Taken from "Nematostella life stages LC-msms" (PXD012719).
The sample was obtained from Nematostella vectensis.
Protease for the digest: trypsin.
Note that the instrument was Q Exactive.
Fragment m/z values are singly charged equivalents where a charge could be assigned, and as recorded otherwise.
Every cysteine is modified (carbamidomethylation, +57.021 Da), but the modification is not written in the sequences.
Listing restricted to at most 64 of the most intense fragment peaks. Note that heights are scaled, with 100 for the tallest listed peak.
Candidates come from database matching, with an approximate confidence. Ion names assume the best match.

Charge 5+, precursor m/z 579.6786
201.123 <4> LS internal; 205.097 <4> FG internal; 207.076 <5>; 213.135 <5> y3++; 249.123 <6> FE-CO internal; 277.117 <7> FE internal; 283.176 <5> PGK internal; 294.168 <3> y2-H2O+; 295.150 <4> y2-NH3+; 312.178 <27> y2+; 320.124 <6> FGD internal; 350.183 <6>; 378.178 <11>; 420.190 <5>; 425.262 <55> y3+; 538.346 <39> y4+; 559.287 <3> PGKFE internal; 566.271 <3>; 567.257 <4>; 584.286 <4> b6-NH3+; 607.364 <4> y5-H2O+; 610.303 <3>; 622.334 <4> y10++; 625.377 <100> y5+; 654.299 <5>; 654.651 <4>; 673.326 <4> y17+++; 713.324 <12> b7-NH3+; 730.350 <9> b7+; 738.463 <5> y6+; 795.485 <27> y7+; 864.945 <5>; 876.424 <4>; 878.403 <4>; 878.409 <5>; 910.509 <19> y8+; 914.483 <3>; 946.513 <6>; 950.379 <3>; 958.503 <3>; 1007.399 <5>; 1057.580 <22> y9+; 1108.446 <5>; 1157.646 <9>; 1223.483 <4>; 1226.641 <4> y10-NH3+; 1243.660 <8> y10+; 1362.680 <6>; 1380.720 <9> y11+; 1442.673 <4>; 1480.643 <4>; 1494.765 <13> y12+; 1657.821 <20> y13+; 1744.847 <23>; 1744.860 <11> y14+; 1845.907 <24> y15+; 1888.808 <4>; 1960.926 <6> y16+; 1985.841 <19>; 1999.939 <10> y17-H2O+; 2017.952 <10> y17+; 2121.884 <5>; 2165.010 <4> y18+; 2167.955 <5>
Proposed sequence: NGPGKFEFGDTSYNHWFDGLSLLHR, near certain
Calculated monoisotopic mass: 2893.3572 Da | Source protein: Uncharacterized protein (NEMVEDRAFT_v1g222532, A7T5C2) | Neutral mass: 2893.357 Da | Residues whose order the peaks leave open: N1-E7, H24-R25